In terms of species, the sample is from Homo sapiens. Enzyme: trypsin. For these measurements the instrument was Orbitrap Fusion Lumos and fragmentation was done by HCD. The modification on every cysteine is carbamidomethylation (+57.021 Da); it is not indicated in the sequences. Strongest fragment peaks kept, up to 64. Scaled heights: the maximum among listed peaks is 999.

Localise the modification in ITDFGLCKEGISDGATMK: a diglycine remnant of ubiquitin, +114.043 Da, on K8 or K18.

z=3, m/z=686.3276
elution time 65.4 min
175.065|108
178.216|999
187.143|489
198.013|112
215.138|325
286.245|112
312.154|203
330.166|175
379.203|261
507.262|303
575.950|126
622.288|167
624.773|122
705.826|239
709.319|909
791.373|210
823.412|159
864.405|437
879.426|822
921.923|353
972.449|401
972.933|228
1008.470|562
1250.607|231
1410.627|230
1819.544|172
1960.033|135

The site turns out to be K8: ITDFGLCK[+114.0429]EGISDGATMK. The site that agrees with y7 at 709.319, y9 at 879.426 and y10 at 1008.470 is K8 and not K18.

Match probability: 99%
Explained peaks: 187.14 (a2), 215.14 (b2), 312.15 (b3-H2O), 330.17 (b3), 379.20 (y3), 507.26 (y5), 622.29 (y6), 705.83 (y12²⁺), 709.32 (y7), 864.41 (y15²⁺), 879.43 (y9), 921.92 (y16²⁺), 972.45 (y17²⁺), 1008.47 (y10), 1250.61 (y11), 1410.63 (y12)